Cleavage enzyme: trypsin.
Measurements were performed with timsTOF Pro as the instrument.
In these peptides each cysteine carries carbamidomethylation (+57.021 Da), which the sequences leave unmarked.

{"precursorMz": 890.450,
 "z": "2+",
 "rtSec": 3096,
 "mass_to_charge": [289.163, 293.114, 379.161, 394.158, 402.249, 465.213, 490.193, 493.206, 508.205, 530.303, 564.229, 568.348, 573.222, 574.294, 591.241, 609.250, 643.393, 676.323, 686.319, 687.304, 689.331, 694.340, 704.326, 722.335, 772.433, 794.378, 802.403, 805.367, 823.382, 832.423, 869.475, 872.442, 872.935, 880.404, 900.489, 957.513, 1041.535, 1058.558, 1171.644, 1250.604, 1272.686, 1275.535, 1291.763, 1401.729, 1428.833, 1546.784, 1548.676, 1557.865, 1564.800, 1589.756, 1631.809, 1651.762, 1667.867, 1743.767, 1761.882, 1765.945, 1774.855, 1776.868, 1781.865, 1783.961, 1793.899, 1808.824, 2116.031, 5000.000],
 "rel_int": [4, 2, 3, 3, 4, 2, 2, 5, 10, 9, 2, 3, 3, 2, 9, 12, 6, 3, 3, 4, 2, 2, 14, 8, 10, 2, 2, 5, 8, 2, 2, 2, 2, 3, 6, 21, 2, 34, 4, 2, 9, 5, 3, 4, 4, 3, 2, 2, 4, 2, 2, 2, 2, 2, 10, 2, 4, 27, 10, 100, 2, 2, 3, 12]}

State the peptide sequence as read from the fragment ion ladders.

With a charge of 2+, the precursor at m/z 890.450 amounts to 1778.885 Da as a neutral molecule.

y-ion ladder, read starting at the C-terminus, from H2O plus a proton (19.018):
y2 289.163: +270.145 = a gap (could be N + R, in either order)
y3 402.249: +113.086 = L/I
y4 530.303: +128.054 = Q
y5 643.393: +113.090 = L/I
y6 772.433: +129.040 = E
y7 900.489: +128.056 = Q
y8 957.513: +57.024 = G
y9 1058.558: +101.045 = T
y10 1171.644: +113.086 = L/I
y11 1272.686: +101.042 = T
y12 1401.729: +129.043 = E
y13 1564.800: +163.071 = Y
From the end of the y ladder to the whole peptide (MH+): 215.09 = a gap (could be N + T, or Q + S, in either order)

Start at 1.007 (a proton) and follow the b series from the N-terminus:
b ion 379.161: +378.154 = residues left unassigned
b ion 508.205: +129.044 = E
b ion 609.250: +101.045 = T
b ion 722.335: +113.085 = L/I
b ion 823.382: +101.047 = T
b ion 880.404: +57.022 = G
b ion 1250.604: +370.200 = residues left unassigned

These singly charged ions give only part of the sequence: <gap 215.09>YETLTGQELQL<gap 270.145>. L is written for L/I.

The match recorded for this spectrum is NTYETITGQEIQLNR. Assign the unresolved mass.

NT accounts for the 215.09 gap (calc. 215.091).
NR accounts for the 270.145 gap (calc. 270.144).
Total: 1778.880 Da calculated, 1778.885 Da from the precursor.

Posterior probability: 99%
Peak labels: {"1058.558": "y9", "957.513": "y8", "704.326": "b6-H2O", "609.250": "b5", "772.433": "y6", "508.205": "b4", "1272.686": "y11", "591.241": "b5-H2O", "530.303": "y4", "823.382": "b7", "722.335": "b6", "900.489": "y7", "643.393": "y5", "805.367": "b7-H2O", "1401.729": "y12", "289.163": "y2", "402.249": "y3", "1564.800": "y13", "1171.644": "y10", "880.404": "b8", "1546.784": "y13-H2O", "394.158": "internal TYE", "379.161": "b3", "1041.535": "y9-NH3", "490.193": "b4-H2O", "694.340": "a6", "293.114": "internal YE", "1250.604": "b11"}